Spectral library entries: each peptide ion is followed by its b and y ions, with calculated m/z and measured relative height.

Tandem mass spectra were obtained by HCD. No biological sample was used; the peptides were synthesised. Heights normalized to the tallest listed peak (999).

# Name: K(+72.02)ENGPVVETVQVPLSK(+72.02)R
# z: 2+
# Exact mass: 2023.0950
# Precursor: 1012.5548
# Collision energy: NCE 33
|m/e|intensity|ion|
|---|---|---|
|175.119|169|y1|
|330.166|151|b2|
|375.235|53|y2|
|444.209|111|b3|
|462.267|79|y3|
|501.230|116|b4|
|575.351|31|y4|
|672.404|999|y5|
|697.352|54|b6|
|771.472|201|y6|
|796.420|41|b7|
|899.531|331|y7|
|925.463|18|b8|
|998.599|178|y8|
|1099.647|360|y9|
|1125.579|15|b10|
|1228.690|588|y10|
|1253.637|15|b11|
|1327.758|366|y11|
|1426.826|47|y12|
|1523.879|213|y13|
|1580.901|141|y14|
|1694.944|75|y15|
|1823.986|8|y16|

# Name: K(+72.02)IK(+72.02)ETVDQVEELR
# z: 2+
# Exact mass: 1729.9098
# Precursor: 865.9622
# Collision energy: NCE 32
|m/e|intensity|ion|
|---|---|---|
|175.119|999|y1|
|288.203|465|y2|
|314.207|150|b2|
|417.246|63|y3|
|514.324|224|b3|
|546.288|150|y4|
|609.304|20|y10 2+|
|643.366|41|b4|
|645.357|73|y5|
|709.362|82|y11 2+|
|744.414|18|b5|
|773.415|166|y6|
|888.442|267|y7|
|958.509|18|b7|
|987.511|187|y8|
|1088.558|176|y9|
|1217.601|339|y10|
|1417.717|253|y11|
|1530.801|66|y12|

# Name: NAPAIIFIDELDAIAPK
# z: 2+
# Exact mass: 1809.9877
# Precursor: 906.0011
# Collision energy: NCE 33
|m/e|intensity|ion|
|---|---|---|
|147.113|210|y1|
|186.087|296|b2|
|244.166|729|y2|
|283.140|481|b3|
|315.203|594|y3|
|354.177|589|b4|
|428.287|143|y4|
|467.261|427|b5|
|499.324|280|y5|
|580.345|124|b6|
|614.351|169|y6|
|727.414|131|b7|
|727.435|131|y7|
|813.461|42|y15 2+|
|856.477|153|y8|
|971.504|583|y9|
|1084.567|573|b10|
|1084.589|573|y10|
|1231.657|999|y11|
|1344.741|651|y12|
|1383.715|25|b13|
|1457.825|136|y13|
|1528.862|73|y14|
|1625.915|83|y15|

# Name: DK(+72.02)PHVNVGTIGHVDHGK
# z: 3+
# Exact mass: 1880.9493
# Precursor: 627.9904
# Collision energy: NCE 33
|m/e|intensity|ion|
|---|---|---|
|147.113|206|y1|
|204.134|375|y2|
|316.150|577|b2|
|341.193|725|y3|
|346.677|366|y6 2+|
|375.188|320|y7 2+|
|382.190|118|b6 2+|
|413.203|52|b3|
|431.725|189|b7 2+|
|431.730|189|y8 2+|
|456.220|327|y4|
|460.235|109|b8 2+|
|482.254|65|y9 2+|
|510.759|106|b9 2+|
|510.765|106|y10 2+|
|550.262|213|b4|
|555.289|371|y5|
|560.299|68|y11 2+|
|595.812|32|b11 2+|
|617.320|70|y12 2+|
|649.330|190|b5|
|664.341|41|b12 2+|
|666.855|245|y13 2+|
|692.347|295|y6|
|713.875|45|b13 2+|
|735.384|329|y14 2+|
|749.369|999|y7|
|763.373|239|b6|
|771.389|114|b14 2+|
|783.910|816|y15 2+|
|862.442|383|b7|
|862.453|383|y8|
|919.463|234|b8|
|963.501|161|y9|
|1020.511|726|b9|
|1020.522|726|y10|
|1119.591|116|y11|
|1133.595|36|b10|
|1190.616|129|b11|
|1233.633|292|y12|
|1332.702|230|y13|

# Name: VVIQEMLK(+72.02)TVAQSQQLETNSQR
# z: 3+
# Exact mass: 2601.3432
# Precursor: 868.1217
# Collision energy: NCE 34
|m/e|intensity|ion|
|---|---|---|
|175.119|282|y1|
|199.144|492|b2|
|303.178|141|y2|
|312.228|82|b3|
|390.210|266|y3|
|440.287|66|b4|
|504.252|245|y4|
|507.289|56|b8 2+|
|557.812|33|b9 2+|
|569.329|208|b5|
|605.300|588|y5|
|695.339|29|y12 2+|
|700.370|286|b6|
|734.343|948|y6|
|813.454|205|b7|
|847.427|999|y7|
|975.485|655|y8|
|1013.570|153|b8|
|1103.544|329|y9|
|1114.618|45|b9|
|1190.576|748|y10|
|1318.635|314|y11|
|1389.672|445|y12|
|1488.740|58|y13|
|1589.788|62|y14|

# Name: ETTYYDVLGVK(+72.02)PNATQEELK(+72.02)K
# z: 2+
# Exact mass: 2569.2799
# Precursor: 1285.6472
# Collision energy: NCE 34
|m/e|intensity|ion|
|---|---|---|
|147.113|48|y1|
|231.098|48|b2|
|332.145|73|b3|
|347.229|130|y2|
|460.313|80|y3|
|495.209|36|b4|
|589.356|90|y4|
|718.398|146|y5|
|773.299|90|b6|
|846.457|114|y6|
|872.367|132|b7|
|947.504|153|y7|
|985.451|60|b8|
|1018.542|117|y8|
|1042.473|31|b9|
|1132.584|76|y9|
|1212.594|242|b20 2+|
|1229.637|999|y10|
|1429.753|510|y11|
|1528.822|40|y12|
|1585.843|332|y13|
|1698.927|168|y14|

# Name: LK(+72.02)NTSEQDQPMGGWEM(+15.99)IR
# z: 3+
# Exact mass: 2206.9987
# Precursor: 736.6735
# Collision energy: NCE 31
|m/e|intensity|ion|
|---|---|---|
|175.119|471|y1|
|288.203|169|y2|
|308.669|5|b5 2+|
|314.207|42|b2|
|373.190|21|b6 2+|
|375.684|8|y5 2+|
|428.250|18|b3|
|435.238|15|y3|
|494.733|9|b8 2+|
|529.298|43|b4|
|546.752|94|y9 2+|
|558.762|13|b9 2+|
|564.281|40|y4|
|616.330|19|b5|
|701.319|37|b12 2+|
|729.830|6|b13 2+|
|745.373|8|b6|
|750.360|21|y5|
|807.382|28|y6|
|822.870|6|b14 2+|
|864.403|999|y7|
|873.431|4|b7|
|995.444|92|y8|
|1092.496|105|y9|
|1116.517|22|b9|
|1220.555|19|y10|
|1335.582|6|y11|
|1644.732|3|b14|